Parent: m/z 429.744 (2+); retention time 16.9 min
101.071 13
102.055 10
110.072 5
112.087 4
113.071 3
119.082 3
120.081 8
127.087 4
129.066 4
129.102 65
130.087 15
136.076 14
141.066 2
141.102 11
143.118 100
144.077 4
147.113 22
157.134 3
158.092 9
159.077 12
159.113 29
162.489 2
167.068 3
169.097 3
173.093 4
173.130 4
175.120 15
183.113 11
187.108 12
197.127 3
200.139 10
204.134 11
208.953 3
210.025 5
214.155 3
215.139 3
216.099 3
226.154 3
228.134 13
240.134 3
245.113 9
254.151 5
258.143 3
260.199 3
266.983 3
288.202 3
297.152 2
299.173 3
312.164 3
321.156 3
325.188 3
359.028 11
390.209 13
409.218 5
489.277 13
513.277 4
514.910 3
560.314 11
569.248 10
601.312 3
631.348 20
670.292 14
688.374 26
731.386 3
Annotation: 175.12 is y1 +R; 390.21 is y4 +GAS; 489.28 is y5 +V; 560.31 is y6 +A; 631.35 is y7 +A; 688.37 is y8 +G; 228.13 is b2 +(+57.02)-LG; 299.17 is b3 +A; 158.09 is y1-NH3; 143.12 is a1; 200.14 is a2; 216.10 is internal GAS; 112.09 is immonium R-NH3
Leading candidate: (+57.02)-LGAAVGASR
P(correct): 85%
Calculated mass: 857.4719 Da | Bond coverage: 6 of 8 | Neutral mass: 857.473 Da

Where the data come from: The protein sample was treated with trypsin for digestion. These spectra were measured on Q Exactive.